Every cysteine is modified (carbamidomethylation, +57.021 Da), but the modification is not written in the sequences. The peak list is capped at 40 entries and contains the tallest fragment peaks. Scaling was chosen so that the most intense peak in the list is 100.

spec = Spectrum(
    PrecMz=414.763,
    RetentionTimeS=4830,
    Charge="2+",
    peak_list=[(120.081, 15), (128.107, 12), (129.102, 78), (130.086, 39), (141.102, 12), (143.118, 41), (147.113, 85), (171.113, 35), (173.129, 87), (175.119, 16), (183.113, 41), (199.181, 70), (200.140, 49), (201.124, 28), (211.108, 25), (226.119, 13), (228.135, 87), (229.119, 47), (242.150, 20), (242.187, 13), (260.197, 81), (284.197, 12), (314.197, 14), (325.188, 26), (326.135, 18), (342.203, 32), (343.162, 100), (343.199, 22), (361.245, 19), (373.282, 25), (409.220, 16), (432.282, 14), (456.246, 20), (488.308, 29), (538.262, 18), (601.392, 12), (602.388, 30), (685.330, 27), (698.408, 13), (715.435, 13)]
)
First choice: INIDLLK
Estimated confidence: good
PTMs: none
Formula: C38H69N9O11
Explained intensity: 52%
Bonds covered: 6 of 6
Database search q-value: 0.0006
Protein: Oxidoreductase NAD-binding domain protein (HMPREF0397_1719, D5RET4)
Neutral mass: 827.511 Da
Stretches of unproven order: none
Marked peaks: {"y1-H2O": 129.10, "y1-NH3": 130.09, "y1": 147.11, "a2": 200.14, "b2-NH3": 211.11, "b2": 228.14, "y2-H2O": 242.19, "y2": 260.20, "internal-IDL": 342.20, "internal-NID": 343.16, "y3": 373.28, "b4": 456.25, "y4": 488.31, "y5": 601.39, "y6-NH3": 698.41, "y6": 715.44}

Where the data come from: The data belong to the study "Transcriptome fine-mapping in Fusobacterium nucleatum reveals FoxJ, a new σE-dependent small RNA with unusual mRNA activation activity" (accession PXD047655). The sample was taken from Fusobacterium nucleatum subsp. nucleatum ATCC 23726. Recorded for this sample: strain: ATCC 23726; material: cells; genome: NZ_CP028109.1. The digesting enzyme was trypsin. The instrument in this experiment was Orbitrap Fusion; ions were fragmented by HCD.